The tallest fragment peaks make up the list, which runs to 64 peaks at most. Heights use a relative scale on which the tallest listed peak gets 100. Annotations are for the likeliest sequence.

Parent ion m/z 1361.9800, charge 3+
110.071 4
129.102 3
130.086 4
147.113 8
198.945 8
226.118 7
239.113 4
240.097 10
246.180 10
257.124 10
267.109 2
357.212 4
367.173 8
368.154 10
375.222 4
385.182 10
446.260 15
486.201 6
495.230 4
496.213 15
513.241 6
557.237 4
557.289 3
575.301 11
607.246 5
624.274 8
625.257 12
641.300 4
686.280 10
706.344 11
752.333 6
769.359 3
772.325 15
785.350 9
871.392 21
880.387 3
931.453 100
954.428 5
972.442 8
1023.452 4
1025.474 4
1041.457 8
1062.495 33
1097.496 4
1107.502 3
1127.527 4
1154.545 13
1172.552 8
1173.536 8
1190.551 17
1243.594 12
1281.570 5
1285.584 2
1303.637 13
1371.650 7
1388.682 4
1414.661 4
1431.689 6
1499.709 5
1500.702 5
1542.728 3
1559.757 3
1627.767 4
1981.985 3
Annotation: 147.11 (y1) | 246.18 (y2) | 375.22 (y3) | 446.26 (y4) | 575.30 (y5) | 706.34 (y6) | 931.45 (y8) | 1062.50 (y9) | 1190.55 (y10) | 1303.64 (y11) | 1431.69 (y12) | 1559.76 (y13) | 367.17 (b3) | 496.21 (b4) | 625.26 (b5) | 772.33 (b6) | 871.39 (b7) | 972.44 (b8) | 1172.55 (b10) | 1243.59 (b11) | 1371.65 (b12) | 1499.71 (b13) | 1627.77 (b14) | 129.10 (y1-18) | 130.09 (y1-17) | 357.21 (y3-18) | 557.29 (y5-18) | 1414.66 (y12-17) | 1542.73 (y13-17) | 240.10 (b4-17^2) | 607.25 (b5-18) | 954.43 (b8-18) | 1041.46 (b9-18) | 1154.55 (b10-18) | 226.12 (internal-PQ) | 239.11 (internal-HE-28) | 257.12 (internal-QQ) | 267.11 (internal-HE) | 385.18 (internal-QQQ) | 486.20 (internal-PQME) | 513.24 (internal-QQQQ) | 557.24 (internal-PQMEA) | 686.28 (internal-PQMEAE) | 110.07 (immonium H) | 1500.70 (b13 13C)
Peptide call: TQHEEFVTSLAQQQQQQQQQQQQLQMPQMEAEVK selected as M+1 (80%)

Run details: Sample species: Homo sapiens. Sample conditions: strain: HEK293; material: cells; extract: total proteome; method: SILAC labelling; fraction: 02. Protease for the digest: trypsin. The technique used to fragment the peptides was HCD.